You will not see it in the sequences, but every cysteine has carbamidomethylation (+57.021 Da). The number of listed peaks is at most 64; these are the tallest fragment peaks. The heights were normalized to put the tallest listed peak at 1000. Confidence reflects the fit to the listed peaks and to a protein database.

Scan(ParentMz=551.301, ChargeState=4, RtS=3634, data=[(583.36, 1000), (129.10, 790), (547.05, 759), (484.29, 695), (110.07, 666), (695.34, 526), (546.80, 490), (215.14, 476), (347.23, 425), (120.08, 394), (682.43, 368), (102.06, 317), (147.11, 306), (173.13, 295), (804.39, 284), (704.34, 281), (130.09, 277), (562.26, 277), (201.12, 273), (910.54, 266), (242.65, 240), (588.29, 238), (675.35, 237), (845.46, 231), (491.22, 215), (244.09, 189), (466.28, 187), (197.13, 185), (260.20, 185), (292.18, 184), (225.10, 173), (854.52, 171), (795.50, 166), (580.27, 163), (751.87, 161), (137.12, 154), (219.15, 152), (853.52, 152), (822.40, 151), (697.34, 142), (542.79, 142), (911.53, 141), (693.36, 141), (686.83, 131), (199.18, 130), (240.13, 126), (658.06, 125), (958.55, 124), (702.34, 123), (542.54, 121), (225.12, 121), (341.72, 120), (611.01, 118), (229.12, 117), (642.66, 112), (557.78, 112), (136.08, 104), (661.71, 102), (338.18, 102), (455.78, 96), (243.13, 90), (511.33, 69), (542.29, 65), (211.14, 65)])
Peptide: ELEHALEKNEVDLVVHSLK
How sure: near certain, 99%
Elemental formula: C97H160N26O32
Theoretical neutral mass: 2201.1692 Da
Matched intensity: 78%
Measured neutral mass: 2201.175 Da
Order taken from the database: E1-L2, H4-A5, K8-V11
Ion assignments:
102.06,a1
110.07,immonium H
129.10,y1-18
130.09,y1-17
147.11,y1
173.13,int. SL-28
201.12,int. SL
215.14,a2
225.10,int. HS
225.12,b2-18
229.12,int. EV
242.65,y4^2+
243.13,b2
244.09,int. NE
260.20,y2
292.18,y5^2+
338.18,int. HSL
341.72,y6^2+
347.23,y3
455.78,y8^2+
466.28,y4-18
484.29,y4
491.22,b4-18
546.80,prec-18^4+
547.05,prec-17^4+
562.26,b5-18
580.27,b5
583.36,y5
588.29,b10-18^2+
611.01,y16^3+
675.35,b6-18
682.43,y6
693.36,b6
695.34,b12-18^2+
704.34,b12^2+
751.87,b13-18^2+
795.50,y7
804.39,b7-18
822.40,b7
910.54,y8

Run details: Biological source: Homo sapiens. The sample: extract: whole proteome; method: triplex SILAC (light/medium/heavy), basic reversed-phase fractionation, Q Exactive; silac mix: light DMSO, medium lenalidomide 1 uM, heavy lenalidomide 10 uM; fraction: 01. The proteins had been digested by trypsin. Frag. method: HCD.